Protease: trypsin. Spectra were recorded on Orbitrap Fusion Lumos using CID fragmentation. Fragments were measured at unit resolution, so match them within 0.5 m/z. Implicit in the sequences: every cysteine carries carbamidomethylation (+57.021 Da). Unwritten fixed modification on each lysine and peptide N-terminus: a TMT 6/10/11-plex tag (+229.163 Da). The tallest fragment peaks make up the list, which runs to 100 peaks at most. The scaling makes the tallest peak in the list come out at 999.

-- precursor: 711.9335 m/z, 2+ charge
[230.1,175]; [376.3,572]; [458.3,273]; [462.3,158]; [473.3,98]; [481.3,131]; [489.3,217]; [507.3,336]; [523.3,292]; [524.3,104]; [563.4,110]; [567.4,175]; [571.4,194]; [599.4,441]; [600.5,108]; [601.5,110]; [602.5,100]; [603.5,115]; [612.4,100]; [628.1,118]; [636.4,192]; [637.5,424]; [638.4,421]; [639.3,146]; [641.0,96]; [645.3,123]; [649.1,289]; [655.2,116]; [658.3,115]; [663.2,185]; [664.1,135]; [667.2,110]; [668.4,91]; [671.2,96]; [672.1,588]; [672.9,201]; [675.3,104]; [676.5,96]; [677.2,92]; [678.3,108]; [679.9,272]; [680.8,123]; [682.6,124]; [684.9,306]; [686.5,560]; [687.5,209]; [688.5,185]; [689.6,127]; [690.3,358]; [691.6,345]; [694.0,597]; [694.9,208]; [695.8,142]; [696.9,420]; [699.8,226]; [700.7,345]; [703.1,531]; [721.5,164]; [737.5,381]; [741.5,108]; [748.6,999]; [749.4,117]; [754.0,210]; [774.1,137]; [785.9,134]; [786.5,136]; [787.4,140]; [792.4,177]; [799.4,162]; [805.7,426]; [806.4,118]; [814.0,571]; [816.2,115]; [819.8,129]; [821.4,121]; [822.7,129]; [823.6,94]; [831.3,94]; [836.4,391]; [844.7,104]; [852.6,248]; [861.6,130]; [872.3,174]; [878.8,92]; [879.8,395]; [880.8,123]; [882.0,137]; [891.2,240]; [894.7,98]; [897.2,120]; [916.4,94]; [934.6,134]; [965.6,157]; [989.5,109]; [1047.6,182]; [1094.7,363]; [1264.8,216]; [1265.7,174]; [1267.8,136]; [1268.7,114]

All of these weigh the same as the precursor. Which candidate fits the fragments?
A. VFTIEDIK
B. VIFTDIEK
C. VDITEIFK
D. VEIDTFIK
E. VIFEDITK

The answer is D, VEIDTFIK. Matched ions (b and y): 7 for A, 5 for B, 7 for C, 13 for D and 3 for E.

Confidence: 0.99
Peaks accounted for:
376.3: y1+
458.3: b2+
489.3: y2+
571.4: b3+
636.4: y3+
686.5: b4+
687.5: b4+ iso1
703.1: p-H2O++
737.5: y4+
852.6: y5+
934.6: b6+
965.6: y6+
1047.6: b7+
1094.7: y7+